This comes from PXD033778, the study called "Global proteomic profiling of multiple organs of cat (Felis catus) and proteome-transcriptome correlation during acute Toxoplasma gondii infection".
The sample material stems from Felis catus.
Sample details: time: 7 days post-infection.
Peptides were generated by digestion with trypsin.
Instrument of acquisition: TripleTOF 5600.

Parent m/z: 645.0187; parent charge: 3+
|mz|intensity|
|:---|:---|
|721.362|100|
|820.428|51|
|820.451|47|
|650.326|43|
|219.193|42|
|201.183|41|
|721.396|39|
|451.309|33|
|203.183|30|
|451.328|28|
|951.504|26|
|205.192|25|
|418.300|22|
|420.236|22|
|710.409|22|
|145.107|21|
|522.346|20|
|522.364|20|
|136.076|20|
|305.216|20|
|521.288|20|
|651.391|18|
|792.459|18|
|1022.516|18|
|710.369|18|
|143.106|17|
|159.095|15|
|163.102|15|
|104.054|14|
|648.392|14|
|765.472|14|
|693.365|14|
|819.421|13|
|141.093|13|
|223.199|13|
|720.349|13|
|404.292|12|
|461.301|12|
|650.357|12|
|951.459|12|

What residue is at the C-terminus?
Lysine (K)

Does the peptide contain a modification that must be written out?
Yes. To report: an iTRAQ 8-plex tag on the N-terminus and an iTRAQ 8-plex tag on K12.

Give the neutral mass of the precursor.
Subtract 1.00728 from the m/z and multiply the result by 3: 1932.034 Da.

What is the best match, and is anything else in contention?
[iTRAQ8plex]-DTEAVMAFLEAK[iTRAQ8plex], near certain

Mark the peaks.
mz,ion
104.054,imm. M
420.236,b1
451.309,y1
521.288,b2
522.364,y2
650.326,b3
651.391,y3
693.365,a4
721.362,b4
820.428,b5
951.459,b6
1022.516,b7

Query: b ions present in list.
b1, b2, b3, b4, b5, b6 and b7.

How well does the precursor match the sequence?
Expected m/z 645.0235; deviation -7.5 ppm.